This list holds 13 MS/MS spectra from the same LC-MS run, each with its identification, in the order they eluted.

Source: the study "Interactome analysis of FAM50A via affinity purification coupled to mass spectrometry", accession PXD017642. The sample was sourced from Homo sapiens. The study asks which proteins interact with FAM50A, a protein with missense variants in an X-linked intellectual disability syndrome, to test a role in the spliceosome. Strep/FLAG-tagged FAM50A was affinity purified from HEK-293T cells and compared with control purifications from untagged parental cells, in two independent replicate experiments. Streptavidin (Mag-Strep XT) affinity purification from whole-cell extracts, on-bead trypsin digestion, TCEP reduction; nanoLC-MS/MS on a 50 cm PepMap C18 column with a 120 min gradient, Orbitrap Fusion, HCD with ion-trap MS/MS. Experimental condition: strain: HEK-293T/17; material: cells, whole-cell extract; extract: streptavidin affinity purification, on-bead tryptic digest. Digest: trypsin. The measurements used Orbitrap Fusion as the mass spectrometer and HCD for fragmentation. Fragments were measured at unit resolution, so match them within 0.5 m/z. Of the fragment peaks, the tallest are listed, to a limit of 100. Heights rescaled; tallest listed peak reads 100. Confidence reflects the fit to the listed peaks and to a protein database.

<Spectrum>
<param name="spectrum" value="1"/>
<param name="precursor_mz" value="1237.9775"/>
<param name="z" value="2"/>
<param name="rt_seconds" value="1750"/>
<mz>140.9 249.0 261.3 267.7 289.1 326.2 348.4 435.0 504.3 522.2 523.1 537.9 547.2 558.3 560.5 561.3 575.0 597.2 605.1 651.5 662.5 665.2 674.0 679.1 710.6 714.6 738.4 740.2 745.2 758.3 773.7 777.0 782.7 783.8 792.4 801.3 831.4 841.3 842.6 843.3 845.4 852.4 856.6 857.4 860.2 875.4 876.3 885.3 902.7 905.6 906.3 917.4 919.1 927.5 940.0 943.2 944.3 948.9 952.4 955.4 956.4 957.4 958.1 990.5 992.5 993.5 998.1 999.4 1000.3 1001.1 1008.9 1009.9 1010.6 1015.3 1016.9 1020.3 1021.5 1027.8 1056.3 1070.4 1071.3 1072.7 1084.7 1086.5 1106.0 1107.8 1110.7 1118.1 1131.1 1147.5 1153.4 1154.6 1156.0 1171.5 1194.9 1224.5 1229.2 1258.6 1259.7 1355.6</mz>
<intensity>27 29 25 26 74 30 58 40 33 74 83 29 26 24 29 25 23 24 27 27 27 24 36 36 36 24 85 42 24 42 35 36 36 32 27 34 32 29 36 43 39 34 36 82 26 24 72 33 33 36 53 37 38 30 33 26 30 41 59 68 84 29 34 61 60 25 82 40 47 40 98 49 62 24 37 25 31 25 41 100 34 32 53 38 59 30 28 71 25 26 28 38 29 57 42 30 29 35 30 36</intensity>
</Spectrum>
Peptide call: GGGAGGNSDSDNLDSTDCNSESSSGGK
Confidence: good
Source protein: Ankyrin repeat and KH domain-containing protein 1 (ANKHD1, Q8IWZ3)
Position in protein: 1584-1610
What each peak is:
261.3,y3
522.2,y6
738.4,y8
852.4,y9
955.4,y10
1070.4,y11
1171.5,y12
1258.6,y13
558.3,b8
875.4,b11
1153.4,y12-H2O
1229.2,parent-H2O^2
1071.3,y11 M+1
1259.7,y13 M+1

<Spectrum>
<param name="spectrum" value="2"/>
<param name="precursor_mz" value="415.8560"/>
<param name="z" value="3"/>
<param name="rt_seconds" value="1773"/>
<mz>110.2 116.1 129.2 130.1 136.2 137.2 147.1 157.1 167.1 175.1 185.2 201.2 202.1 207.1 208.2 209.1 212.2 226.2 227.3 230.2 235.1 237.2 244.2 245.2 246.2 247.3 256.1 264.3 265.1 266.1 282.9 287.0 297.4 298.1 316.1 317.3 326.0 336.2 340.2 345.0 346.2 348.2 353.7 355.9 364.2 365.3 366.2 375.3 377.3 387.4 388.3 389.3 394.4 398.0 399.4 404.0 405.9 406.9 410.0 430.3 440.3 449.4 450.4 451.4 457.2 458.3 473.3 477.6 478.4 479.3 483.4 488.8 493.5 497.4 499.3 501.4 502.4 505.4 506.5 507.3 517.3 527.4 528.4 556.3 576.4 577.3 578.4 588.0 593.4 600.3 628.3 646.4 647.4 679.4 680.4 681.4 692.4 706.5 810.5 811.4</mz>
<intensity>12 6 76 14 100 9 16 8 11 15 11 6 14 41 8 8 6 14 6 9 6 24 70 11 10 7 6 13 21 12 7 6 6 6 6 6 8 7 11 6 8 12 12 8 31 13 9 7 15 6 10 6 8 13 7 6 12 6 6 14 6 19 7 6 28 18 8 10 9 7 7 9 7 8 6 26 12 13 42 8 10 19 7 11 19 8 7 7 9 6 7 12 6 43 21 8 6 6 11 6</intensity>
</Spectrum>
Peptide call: AYGGSMCAKCVR
Confidence: good
Source protein: Large ribosomal subunit protein eL34 (RPL34, P49207)
Position in protein: 77-88
What each peak is:
175.1,y1
377.3,y3
505.4,y4
576.4,y5
679.4,y6
340.2,y6^2
810.5,y7
405.9,y7^2
449.4,y8^2
506.5,y10^2
588.0,y11^2
235.1,b2
527.4,b11-H2O^2
207.1,a2
136.2,immonium Y
577.3,y5 M+1
680.4,y6 M+1
811.4,y7 M+1

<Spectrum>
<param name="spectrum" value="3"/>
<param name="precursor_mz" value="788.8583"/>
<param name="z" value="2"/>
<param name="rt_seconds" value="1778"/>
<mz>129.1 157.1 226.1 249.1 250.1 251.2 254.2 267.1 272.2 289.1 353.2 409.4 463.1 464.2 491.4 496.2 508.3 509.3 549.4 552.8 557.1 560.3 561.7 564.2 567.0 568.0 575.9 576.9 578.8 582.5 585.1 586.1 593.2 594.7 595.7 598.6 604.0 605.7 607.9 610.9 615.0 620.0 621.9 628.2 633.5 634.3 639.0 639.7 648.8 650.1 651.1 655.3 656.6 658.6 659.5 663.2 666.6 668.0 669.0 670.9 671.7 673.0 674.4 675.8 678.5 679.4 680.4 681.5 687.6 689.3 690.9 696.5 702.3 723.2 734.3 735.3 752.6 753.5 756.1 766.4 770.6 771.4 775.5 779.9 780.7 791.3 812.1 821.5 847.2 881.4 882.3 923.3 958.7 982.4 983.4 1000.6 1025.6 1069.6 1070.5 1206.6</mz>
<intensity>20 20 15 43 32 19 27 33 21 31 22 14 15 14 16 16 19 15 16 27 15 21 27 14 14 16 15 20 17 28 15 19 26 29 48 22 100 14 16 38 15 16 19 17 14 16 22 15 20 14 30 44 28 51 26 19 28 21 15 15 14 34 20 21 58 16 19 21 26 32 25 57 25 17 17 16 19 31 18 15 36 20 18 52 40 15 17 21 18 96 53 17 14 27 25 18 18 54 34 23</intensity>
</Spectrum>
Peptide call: AISVHSTPEGCSSACK
Confidence: good
Source protein: Insulin-like growth factor 2 mRNA-binding protein 1 (IGF2BP1, Q9NZI8)
Position in protein: 243-258
What each peak is:
655.3,y7
881.4,y9
982.4,y10
1069.6,y11
1206.6,y12
604.0,y12^2
753.5,y15^2
272.2,b3
508.3,b5
696.5,b7
766.4,y8-H2O
254.2,b3-H2O
353.2,b4-H2O
678.5,b7-H2O
775.5,b8-H2O
157.1,a2
779.9,parent-H2O^2
679.4,b7-H2O M+1
882.3,y9 M+1
1070.5,y11 M+1

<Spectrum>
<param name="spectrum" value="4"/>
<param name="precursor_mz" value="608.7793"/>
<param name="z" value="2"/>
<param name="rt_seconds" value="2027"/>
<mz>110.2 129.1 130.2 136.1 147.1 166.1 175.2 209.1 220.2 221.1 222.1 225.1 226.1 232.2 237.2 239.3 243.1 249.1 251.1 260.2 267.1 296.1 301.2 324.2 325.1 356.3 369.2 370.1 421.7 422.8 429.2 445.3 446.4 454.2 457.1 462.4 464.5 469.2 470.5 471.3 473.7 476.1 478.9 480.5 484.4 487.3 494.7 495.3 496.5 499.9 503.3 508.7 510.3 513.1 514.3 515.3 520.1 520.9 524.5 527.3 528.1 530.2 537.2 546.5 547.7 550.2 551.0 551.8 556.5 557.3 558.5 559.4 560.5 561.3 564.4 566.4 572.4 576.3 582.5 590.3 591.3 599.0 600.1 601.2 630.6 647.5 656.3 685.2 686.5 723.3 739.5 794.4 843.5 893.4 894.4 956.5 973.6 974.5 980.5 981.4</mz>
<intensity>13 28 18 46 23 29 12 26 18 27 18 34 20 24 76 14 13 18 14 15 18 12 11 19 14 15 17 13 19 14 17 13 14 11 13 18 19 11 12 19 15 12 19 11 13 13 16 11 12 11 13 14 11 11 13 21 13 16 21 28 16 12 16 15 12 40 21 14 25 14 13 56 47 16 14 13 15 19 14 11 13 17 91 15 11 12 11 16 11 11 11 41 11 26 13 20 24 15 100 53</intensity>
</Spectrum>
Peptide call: VHSVAWSCDGR
Confidence: good
Source protein: THO complex subunit 3 (THOC3, Q96J01)
Position in protein: 58-68
What each peak is:
175.2,y1
232.2,y2
537.2,y5
723.3,y6
794.4,y7
893.4,y8
980.5,y9
559.4,y10^2
237.2,b2
324.2,b3
209.1,a2
600.1,parent-H2O^2
894.4,y8 M+1
981.4,y9 M+1

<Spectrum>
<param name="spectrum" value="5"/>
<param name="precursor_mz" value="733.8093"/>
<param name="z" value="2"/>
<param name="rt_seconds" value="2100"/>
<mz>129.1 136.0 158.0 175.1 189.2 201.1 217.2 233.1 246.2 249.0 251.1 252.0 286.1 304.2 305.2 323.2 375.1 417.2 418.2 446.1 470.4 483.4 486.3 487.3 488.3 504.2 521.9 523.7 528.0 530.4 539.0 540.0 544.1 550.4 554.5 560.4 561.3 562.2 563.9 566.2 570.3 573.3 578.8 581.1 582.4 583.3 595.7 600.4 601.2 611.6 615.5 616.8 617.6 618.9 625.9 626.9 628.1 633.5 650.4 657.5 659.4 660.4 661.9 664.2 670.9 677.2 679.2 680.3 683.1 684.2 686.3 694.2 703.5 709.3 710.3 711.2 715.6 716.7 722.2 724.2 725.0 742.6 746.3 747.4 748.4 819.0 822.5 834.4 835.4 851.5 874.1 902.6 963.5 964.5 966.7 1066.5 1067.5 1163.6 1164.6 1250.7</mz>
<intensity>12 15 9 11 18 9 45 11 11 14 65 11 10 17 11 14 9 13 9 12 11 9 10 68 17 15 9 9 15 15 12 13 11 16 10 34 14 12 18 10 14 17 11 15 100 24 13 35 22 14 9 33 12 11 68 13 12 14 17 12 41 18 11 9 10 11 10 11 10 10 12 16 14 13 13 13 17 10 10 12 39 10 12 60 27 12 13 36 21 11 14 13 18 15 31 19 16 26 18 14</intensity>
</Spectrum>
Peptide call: SESPCESPYPNEK
Confidence: good
Source protein: THO complex subunit 2 (THOC2, Q8NI27)
Position in protein: 1514-1526
What each peak is:
487.3,y4
650.4,y5
747.4,y6
834.4,y7
963.5,y8
1066.5,y9
1163.6,y10
582.4,y10^2
1250.7,y11
625.9,y11^2
217.2,b2
304.2,b3
504.2,b5
129.1,y1-H2O
616.8,y11-H2O^2
286.1,b3-H2O
725.0,parent-H2O^2
136.0,immonium Y
488.3,y4 M+1
748.4,y6 M+1
835.4,y7 M+1
1067.5,y9 M+1
1164.6,y10 M+1

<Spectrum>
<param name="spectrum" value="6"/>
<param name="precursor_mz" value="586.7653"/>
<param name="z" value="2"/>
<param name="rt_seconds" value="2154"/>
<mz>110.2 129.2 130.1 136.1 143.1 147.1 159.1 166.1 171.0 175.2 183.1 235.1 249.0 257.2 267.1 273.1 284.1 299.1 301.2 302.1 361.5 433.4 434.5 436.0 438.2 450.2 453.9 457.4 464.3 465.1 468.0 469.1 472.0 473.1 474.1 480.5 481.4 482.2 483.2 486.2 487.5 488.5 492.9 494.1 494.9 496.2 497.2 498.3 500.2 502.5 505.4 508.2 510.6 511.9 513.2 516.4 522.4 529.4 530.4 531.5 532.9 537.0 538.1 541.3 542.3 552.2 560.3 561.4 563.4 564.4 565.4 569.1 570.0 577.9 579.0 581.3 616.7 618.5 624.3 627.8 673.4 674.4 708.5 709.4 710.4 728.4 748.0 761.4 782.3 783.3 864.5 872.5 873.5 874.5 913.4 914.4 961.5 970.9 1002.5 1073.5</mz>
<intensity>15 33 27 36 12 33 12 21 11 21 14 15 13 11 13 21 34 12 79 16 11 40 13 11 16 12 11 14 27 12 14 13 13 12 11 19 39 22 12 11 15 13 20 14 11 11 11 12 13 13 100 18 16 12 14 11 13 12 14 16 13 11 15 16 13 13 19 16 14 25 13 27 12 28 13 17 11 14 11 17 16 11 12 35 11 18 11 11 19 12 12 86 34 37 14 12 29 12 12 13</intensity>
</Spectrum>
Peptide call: YHYTNCMIK
Confidence: good
Source protein: Intraflagellar transport protein 81 homolog (IFT81, Q8WYA0)
Position in protein: 564-572
What each peak is:
147.1,y1
709.4,y6
872.5,y7
505.4,y8^2
301.2,b2
464.3,b3
782.3,b6
913.4,b7
129.2,y1-H2O
273.1,a2
577.9,parent-H2O^2
110.2,immonium H
710.4,y6 M+1
783.3,b6 M+1
873.5,y7 M+1

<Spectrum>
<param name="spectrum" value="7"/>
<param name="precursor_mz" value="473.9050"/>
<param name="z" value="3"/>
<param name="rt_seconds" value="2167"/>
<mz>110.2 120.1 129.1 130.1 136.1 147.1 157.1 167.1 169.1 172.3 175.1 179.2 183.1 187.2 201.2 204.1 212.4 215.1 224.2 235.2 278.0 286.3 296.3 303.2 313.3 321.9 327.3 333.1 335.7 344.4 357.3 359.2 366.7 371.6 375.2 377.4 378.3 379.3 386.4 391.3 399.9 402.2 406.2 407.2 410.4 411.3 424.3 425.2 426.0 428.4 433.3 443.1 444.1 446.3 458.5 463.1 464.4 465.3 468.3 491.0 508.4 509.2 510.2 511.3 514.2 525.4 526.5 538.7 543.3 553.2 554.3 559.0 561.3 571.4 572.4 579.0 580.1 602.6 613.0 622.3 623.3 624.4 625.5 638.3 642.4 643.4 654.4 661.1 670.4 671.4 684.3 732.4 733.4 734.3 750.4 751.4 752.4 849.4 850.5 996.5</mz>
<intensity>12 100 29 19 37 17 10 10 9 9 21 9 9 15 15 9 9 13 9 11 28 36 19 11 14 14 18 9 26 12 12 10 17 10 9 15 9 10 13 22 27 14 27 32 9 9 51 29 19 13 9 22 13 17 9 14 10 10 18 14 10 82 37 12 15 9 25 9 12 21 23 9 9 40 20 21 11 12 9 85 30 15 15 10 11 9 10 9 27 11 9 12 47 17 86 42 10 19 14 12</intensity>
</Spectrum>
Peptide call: KGTHFVQLCCQR
Confidence: good
Source protein: Methylcrotonoyl-CoA carboxylase beta chain, mitochondrial (MCCC2, Q9HCC0)
Position in protein: 383-394
What each peak is:
175.1,y1
303.2,y2
406.2,y3
509.2,y4
622.3,y5
750.4,y6
849.4,y7
996.5,y8
424.3,b4
571.4,b5
286.3,b5^2
670.4,b6
335.7,b6^2
399.9,b7^2
157.1,y1-H2O
407.2,b4-NH3
554.3,b5-NH3
110.2,immonium H
120.1,immonium F
510.2,y4 M+1
572.4,b5 M+1
623.3,y5 M+1
671.4,b6 M+1
751.4,y6 M+1

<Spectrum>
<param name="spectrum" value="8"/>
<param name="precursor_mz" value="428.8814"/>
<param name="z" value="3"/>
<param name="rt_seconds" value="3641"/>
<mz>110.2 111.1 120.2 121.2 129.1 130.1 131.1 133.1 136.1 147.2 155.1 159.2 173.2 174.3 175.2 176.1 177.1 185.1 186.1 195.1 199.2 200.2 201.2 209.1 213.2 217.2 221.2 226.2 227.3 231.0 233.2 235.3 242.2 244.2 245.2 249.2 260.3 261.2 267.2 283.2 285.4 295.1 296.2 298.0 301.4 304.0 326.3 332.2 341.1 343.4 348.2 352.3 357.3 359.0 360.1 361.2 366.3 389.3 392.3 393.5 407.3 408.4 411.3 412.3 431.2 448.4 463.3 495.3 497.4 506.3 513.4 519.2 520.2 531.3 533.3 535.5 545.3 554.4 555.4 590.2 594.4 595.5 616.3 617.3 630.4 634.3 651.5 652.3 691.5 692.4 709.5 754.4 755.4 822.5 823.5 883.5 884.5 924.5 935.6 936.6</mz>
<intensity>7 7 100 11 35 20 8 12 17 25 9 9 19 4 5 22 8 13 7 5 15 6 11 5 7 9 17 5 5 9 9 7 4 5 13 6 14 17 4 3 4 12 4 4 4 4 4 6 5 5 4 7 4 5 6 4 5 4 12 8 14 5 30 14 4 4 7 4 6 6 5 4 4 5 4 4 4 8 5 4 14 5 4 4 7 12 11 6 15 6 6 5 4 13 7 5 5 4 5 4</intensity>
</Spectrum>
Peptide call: TGDKECPFFIK
Confidence: good
Source protein: Retinitis pigmentosa 9 protein (RP9, Q8TA86)
Position in protein: 115-125
What each peak is:
147.2,y1
260.3,y2
407.3,y3
554.4,y4
651.5,y5
754.4,y6
883.5,y7
159.2,b2
531.3,b5
634.3,b6
129.1,y1-H2O
120.2,immonium F
408.4,y3 M+1
652.3,y5 M+1

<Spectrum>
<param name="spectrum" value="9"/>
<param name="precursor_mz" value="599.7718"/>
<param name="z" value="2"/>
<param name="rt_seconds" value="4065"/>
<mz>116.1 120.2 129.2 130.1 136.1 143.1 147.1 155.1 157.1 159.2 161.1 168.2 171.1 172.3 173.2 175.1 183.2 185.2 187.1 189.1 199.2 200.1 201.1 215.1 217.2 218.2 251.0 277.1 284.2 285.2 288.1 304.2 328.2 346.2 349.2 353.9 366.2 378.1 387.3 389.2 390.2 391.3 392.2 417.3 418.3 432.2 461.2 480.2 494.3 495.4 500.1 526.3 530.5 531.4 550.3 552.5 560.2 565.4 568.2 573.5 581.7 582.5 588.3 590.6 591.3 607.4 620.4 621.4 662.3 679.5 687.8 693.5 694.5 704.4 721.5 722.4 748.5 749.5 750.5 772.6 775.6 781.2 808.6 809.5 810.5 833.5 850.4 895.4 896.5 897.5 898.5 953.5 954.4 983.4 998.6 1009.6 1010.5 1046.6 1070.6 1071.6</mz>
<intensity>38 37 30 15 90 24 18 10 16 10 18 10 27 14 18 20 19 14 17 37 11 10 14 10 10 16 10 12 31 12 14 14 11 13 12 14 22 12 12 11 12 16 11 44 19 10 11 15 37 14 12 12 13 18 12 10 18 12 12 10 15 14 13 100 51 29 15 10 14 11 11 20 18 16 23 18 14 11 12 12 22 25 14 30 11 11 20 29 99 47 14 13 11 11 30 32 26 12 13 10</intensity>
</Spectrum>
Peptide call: QGYENLCCLR
Confidence: good
Source protein: Protein BUD31 homolog (BUD31, P41223)
Position in protein: 95-104
What each peak is:
175.1,y1
288.1,y2
391.3,y3
494.3,y4
607.4,y5
721.5,y6
850.4,y7
1070.6,y9
349.2,b3
157.1,y1-H2O
168.2,b2-H2O
461.2,b4-NH3
590.6,parent-H2O^2
136.1,immonium Y
495.4,y4 M+1
1071.6,y9 M+1

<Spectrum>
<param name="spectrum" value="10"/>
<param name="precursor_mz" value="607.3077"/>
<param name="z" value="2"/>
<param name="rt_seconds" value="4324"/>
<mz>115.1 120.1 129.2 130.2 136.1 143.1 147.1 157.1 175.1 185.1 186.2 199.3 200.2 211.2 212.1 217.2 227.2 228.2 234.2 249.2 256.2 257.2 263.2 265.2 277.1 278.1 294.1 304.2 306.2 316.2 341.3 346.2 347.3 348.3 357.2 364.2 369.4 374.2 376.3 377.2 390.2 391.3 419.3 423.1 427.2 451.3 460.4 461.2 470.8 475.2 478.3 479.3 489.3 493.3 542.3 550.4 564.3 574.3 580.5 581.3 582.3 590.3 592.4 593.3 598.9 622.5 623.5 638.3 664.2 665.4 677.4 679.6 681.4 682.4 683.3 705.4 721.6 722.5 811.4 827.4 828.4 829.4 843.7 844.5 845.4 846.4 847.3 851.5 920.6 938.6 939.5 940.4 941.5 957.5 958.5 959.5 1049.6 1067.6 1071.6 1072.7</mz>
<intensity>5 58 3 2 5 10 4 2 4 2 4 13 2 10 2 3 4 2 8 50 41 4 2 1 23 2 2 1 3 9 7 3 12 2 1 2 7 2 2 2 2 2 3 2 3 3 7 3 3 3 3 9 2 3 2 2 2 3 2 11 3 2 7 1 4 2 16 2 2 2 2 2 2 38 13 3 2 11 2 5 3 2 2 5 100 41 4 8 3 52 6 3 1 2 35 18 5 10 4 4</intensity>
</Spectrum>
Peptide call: AALIYTCTVCR
Confidence: good
Source protein: Zinc finger protein 706 (ZNF706, Q9Y5V0)
Position in protein: 35-45
What each peak is:
175.1,y1
478.3,y4
581.3,y5
682.4,y6
845.4,y7
958.5,y8
1071.6,y9
143.1,b2
256.2,b3
369.4,b4
460.4,y4-H2O
827.4,y7-H2O
115.1,a2
341.3,a4
136.1,immonium Y
582.3,y5 M+1
683.3,y6 M+1
846.4,y7 M+1
959.5,y8 M+1

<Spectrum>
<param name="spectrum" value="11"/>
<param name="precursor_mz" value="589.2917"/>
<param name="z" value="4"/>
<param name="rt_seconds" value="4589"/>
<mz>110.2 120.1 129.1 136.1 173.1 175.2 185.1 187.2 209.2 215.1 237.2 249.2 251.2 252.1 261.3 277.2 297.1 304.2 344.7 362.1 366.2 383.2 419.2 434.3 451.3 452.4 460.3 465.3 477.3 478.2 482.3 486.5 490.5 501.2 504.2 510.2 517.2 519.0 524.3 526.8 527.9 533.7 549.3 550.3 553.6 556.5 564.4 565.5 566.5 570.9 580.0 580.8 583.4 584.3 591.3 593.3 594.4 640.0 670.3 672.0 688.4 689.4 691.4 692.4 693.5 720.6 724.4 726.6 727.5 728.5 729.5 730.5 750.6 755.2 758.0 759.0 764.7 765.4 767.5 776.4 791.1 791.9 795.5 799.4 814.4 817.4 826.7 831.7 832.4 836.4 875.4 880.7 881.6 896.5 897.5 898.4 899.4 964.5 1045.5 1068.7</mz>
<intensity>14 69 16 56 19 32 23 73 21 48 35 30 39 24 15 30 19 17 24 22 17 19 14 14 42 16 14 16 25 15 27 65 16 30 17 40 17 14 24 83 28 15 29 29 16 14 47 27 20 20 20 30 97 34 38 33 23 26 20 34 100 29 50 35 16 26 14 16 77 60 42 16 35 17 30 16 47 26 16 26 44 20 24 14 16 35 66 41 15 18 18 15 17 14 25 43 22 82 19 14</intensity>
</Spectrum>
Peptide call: HVEVQVFGDHHGNAVYLFER picked at isotope +1
Confidence: good
Monoisotopic mass: 2352.1400 Da
What each peak is:
175.2,y1
304.2,y2
451.3,y3
564.4,y4
727.5,y5
826.7,y6
897.5,y7
1068.7,y9
758.0,y13^2
831.7,y14^2
237.2,b2
366.2,b3
465.3,b4
593.3,b5
896.5,b8
764.7,b14^2
510.2,b14^3
434.3,y3-NH3
209.2,a2
672.0,y11^2 or b12^2
120.1,immonium F
136.1,immonium Y
452.4,y3 M+1

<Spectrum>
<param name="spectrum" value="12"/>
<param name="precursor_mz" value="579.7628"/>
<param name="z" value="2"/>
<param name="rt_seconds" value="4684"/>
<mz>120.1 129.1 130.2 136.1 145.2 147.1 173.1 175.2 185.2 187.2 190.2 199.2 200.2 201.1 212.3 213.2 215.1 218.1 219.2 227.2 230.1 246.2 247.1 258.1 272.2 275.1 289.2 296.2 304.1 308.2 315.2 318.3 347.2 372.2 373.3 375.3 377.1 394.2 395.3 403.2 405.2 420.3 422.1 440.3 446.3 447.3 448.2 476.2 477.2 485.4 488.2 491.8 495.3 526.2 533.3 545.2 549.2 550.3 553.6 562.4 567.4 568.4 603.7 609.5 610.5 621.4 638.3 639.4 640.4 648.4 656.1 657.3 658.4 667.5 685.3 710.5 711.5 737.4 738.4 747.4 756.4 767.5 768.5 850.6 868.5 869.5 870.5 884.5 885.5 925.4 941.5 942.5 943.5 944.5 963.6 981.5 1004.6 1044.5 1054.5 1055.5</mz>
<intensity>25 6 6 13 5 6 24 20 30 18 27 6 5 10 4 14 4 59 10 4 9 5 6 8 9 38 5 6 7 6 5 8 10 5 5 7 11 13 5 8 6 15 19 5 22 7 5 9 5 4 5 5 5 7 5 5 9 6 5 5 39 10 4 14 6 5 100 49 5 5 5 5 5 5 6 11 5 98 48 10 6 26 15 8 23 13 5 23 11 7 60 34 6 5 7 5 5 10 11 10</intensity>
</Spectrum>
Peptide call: NCGFVAFMNR
Confidence: good
Source protein: U2 snRNP-associated SURP motif-containing protein (U2SURP, O15042)
Position in protein: 319-328
What each peak is:
175.2,y1
289.2,y2
420.3,y3
567.4,y4
638.3,y5
737.4,y6
884.5,y7
941.5,y8
1044.5,y9
218.1,b2
275.1,b3
422.1,b4
272.2,y2-NH3
403.2,y3-NH3
549.2,y4-H2O
621.4,y5-NH3
201.1,b2-NH3
258.1,b3-NH3
405.2,b4-NH3
190.2,a2
247.1,a3
394.2,a4
120.1,immonium F
568.4,y4 M+1
639.4,y5 M+1
738.4,y6 M+1
885.5,y7 M+1
942.5,y8 M+1

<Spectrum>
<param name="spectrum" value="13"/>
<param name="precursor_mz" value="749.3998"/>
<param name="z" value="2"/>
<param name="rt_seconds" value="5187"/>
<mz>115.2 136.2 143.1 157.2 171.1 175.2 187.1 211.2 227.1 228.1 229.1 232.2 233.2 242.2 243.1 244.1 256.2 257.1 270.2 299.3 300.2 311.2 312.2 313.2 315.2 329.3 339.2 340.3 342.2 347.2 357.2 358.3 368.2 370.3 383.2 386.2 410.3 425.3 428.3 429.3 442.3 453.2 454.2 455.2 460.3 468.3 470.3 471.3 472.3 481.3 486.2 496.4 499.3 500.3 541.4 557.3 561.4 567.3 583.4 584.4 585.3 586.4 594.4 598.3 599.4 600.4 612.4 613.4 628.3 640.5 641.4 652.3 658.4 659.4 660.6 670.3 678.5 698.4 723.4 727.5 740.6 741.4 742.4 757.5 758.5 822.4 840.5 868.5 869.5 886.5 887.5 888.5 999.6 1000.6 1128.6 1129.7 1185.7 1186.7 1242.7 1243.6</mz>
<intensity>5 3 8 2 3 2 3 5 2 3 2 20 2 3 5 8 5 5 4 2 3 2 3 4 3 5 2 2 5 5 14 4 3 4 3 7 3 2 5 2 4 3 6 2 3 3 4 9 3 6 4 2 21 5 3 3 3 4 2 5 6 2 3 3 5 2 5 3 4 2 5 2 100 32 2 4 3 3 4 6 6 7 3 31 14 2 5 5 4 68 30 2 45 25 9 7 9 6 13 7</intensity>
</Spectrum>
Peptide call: TAPSGFPLDLAQIAP
Confidence: firm
Monoisotopic mass: 1496.7875 Da
Precursor error: -1.6 ppm
Source protein: Isoform 2 of Aquaporin-3 (AQP3, Q92482-2)
Position in protein: 267-281
What each peak is:
187.1,y2
300.2,y3
428.3,y4
499.3,y5
612.4,y6
727.5,y7
840.5,y8
270.2,b3
357.2,b4
561.4,b6
658.4,b7
886.5,b9
999.6,b10
481.3,y5-H2O
594.4,y6-H2O
339.2,b4-H2O
640.5,b7-H2O
868.5,b9-H2O
242.2,a3
329.3,a4
358.3,b4 M+1
500.3,y5 M+1
659.4,b7 M+1
887.5,b9 M+1
1000.6,b10 M+1